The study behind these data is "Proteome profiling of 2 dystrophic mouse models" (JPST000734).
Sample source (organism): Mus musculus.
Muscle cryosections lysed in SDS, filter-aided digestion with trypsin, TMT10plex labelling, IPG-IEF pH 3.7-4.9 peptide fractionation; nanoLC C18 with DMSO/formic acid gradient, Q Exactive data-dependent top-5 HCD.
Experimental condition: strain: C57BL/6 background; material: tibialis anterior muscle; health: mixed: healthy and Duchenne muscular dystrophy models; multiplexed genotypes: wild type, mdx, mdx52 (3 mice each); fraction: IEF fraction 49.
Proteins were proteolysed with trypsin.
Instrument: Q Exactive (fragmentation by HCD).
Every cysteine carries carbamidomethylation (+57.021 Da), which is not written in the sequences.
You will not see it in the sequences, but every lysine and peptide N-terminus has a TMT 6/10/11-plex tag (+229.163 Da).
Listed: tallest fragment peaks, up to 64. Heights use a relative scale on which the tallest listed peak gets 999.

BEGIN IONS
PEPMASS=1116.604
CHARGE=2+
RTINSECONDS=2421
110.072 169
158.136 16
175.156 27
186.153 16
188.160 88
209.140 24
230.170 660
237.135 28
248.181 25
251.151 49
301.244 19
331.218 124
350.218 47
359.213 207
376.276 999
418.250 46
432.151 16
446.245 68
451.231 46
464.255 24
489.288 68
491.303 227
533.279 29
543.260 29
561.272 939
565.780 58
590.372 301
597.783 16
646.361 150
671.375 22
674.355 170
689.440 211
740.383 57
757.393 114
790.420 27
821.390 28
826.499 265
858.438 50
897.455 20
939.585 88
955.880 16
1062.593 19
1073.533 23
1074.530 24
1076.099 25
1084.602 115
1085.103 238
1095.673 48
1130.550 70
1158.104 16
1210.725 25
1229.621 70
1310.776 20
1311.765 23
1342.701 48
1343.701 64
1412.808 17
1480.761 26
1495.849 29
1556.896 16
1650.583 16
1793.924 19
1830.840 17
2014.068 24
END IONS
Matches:
1. ESDIM[Oxidation]TTNGVIHVVDK (confidence 0.99)
Modifications: oxidation on M5; Chemical formula: C90[13C]8H164N22[15N]2O32S; Calculated mass: 2231.1873 Da; Intensity explained: 88%; Order taken from the database: T6-N8, G9-V10
Peak labels: [(376.276, "y1"), (491.303, "y2"), (590.372, "y3"), (689.440, "y4"), (826.499, "y5"), (939.585, "y6"), (1095.673, "y8"), (359.213, "b1"), (446.245, "b2"), (561.272, "b3"), (674.355, "b4"), (821.390, "b5"), (543.260, "b3-18"), (757.393, "b5-64"), (858.438, "b6-64"), (1073.533, "b8-64"), (1130.550, "b9-64"), (1229.621, "b10-64"), (1342.701, "b11-64"), (331.218, "a1"), (418.250, "a2"), (533.279, "a3"), (646.361, "a4"), (1084.602, "parent-64^2"), (209.140, "internal HV-28"), (237.135, "internal HV"), (251.151, "internal IH"), (350.218, "internal VIH"), (451.231, "internal HVVD"), (110.072, "immonium H"), (230.170, "cleaved tag"), (1074.530, "b8-64+i"), (1085.103, "parent-64^2+i"), (1343.701, "b11-64+i")]